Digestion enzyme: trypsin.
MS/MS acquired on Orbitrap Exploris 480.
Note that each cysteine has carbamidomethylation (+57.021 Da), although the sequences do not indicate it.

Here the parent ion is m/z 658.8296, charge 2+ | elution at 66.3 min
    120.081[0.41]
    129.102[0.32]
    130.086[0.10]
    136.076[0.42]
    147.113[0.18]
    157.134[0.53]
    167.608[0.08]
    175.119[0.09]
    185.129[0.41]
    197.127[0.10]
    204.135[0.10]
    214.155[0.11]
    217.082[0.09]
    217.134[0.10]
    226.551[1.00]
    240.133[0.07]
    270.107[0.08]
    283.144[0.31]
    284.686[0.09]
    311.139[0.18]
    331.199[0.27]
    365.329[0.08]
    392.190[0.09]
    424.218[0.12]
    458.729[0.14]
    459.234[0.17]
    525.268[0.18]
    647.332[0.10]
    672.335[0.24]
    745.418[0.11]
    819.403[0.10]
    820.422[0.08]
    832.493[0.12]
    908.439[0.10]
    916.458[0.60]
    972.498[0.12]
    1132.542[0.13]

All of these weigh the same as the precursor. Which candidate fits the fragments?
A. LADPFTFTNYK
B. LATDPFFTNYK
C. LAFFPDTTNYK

B = LATDPFFTNYK. Compare the matched b and y ions: 6 for A, 9 for B and 5 for C.

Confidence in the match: 99%
Assignments: y7 916.458, a2 157.134, imm Y 136.076, b2 185.129, imm F 120.081, y1-H2O 129.102, y5 672.335, y4 525.268, y1 147.113, y7^2 458.729, y9 1132.542, y3 424.218, y1-NH3 130.086, y6 819.403, internal-TD 217.082